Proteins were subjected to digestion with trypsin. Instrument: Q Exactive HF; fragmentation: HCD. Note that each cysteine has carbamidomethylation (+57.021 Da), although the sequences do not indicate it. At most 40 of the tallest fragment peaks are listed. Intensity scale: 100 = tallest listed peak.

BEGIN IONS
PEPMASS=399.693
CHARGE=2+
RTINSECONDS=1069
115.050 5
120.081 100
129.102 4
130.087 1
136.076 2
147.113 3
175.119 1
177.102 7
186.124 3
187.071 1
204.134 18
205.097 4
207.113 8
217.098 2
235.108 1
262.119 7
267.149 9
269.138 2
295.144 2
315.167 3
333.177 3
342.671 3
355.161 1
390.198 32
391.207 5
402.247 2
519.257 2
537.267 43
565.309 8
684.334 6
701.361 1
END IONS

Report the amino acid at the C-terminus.
The residue is lysine (K).

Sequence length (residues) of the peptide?
Residues: 8.

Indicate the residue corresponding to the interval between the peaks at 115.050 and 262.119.
gap=147.069; residue=phenylalanine (F); residue mass=147.068

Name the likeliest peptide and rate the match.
{"GGFFGEGK": 0.99}

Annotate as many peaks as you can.
b2	115.050
F immonium	120.081
y1-18	129.102
y1-17	130.087
y1	147.113
int(GF-28)	177.102
y2-18	186.124
int(GE)	187.071
y2	204.134
int(GF)	205.097
b3	262.119
int(FF-28)	267.149
y5(2+)	269.138
int(FF)	295.144
y3-18	315.167
y3	333.177
y6(2+)	342.671
y4	390.198
y5-18	519.257
y5	537.267
y6	684.334

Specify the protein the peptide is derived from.
Soluble scavenger receptor cysteine-rich domain-containing protein SSC5D (SMAX5B_008157, A0A2U9CTD0), residues 308 to 315; it is shared, with other genes numbering 2.